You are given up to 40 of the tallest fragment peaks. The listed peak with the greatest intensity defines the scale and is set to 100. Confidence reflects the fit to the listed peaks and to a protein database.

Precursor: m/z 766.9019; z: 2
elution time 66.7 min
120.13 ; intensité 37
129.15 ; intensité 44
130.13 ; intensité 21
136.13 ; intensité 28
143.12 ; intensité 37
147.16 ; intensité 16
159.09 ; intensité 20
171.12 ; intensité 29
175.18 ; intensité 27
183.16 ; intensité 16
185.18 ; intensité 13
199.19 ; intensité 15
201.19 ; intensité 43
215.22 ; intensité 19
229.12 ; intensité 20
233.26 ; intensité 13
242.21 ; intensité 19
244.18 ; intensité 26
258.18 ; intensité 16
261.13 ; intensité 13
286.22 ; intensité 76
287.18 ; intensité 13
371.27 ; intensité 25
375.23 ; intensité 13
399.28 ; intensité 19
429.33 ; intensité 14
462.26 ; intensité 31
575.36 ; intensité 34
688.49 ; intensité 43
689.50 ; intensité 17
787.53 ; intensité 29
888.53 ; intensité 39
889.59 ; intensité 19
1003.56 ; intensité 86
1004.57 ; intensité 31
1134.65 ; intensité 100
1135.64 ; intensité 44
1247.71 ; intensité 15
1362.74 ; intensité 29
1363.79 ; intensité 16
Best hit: AVDIMDTVLLSAER
How sure: 99%
Intensity explained: 67%
Neutral mass: 1531.789 Da
Fragment annotation:
120.13 ; intensité 37 unassigned
129.15 ; intensité 44 unassigned
130.13 ; intensité 21 unassigned
136.13 ; intensité 28 unassigned
143.12 ; intensité 37 a2
147.16 ; intensité 16 unassigned
159.09 ; intensité 20 unassigned
171.12 ; intensité 29 b2
175.18 ; intensité 27 y1
183.16 ; intensité 16 unassigned
185.18 ; intensité 13 unassigned
199.19 ; intensité 15 unassigned
201.19 ; intensité 43 unassigned
215.22 ; intensité 19 unassigned
229.12 ; intensité 20 unassigned
233.26 ; intensité 13 unassigned
242.21 ; intensité 19 unassigned
244.18 ; intensité 26 unassigned
258.18 ; intensité 16 a3
261.13 ; intensité 13 unassigned
286.22 ; intensité 76 b3
287.18 ; intensité 13 unassigned
371.27 ; intensité 25 a4
375.23 ; intensité 13 y3
399.28 ; intensité 19 b4
429.33 ; intensité 14 unassigned
462.26 ; intensité 31 y4
575.36 ; intensité 34 y5
688.49 ; intensité 43 y6
689.50 ; intensité 17 y6 isotope
787.53 ; intensité 29 y7
888.53 ; intensité 39 y8
889.59 ; intensité 19 y8 isotope
1003.56 ; intensité 86 y9
1004.57 ; intensité 31 y9 isotope
1134.65 ; intensité 100 y10
1135.64 ; intensité 44 y10 isotope
1247.71 ; intensité 15 y11
1362.74 ; intensité 29 y12
1363.79 ; intensité 16 y12 isotope

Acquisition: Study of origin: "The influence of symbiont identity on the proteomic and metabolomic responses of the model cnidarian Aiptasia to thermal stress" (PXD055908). Organism(s): Exaiptasia diaphana. Sample details: material: host tissue fraction (symbionts removed). Protease for the digest: trypsin. Acquired on Orbitrap Fusion Lumos with HCD. Fragment m/z values are accurate only to about 0.5.